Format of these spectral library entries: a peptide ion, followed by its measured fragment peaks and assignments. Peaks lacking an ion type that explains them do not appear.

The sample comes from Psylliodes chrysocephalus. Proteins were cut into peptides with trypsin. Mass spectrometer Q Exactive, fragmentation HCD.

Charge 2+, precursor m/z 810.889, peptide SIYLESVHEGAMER
136.076 70 immonium Y
173.128 66 a2
175.119 20 y1
201.123 48 b2
215.137 3 LE-CO internal
243.132 10 LE internal
249.159 19 IY-CO internal
277.154 21 IY internal
304.160 7 y2
364.186 84 b3
406.197 13 YLE internal
415.182 11 y7++
435.198 11 y3
449.275 4 a4
477.270 18 b4
493.227 8 YLES internal
506.239 4 y4
508.234 15 y9++
563.260 47 y5
563.746 9 y10-H2O++
572.755 16 y10++
588.299 4 b5-H2O
606.312 7 b5
629.299 34 y11++
675.333 4 b6-H2O
692.302 40 y6
701.819 8 y12-H2O++
710.829 77 y12++
801.886 14 precursor-H2O++
802.378 10 precursor-NH3++
829.360 100 y7
928.431 29 y8
1015.461 71 y9
1058.504 4 b9
1144.503 67 y10
1257.589 38 y11
1420.650 27 y12
Probability correct: 0.99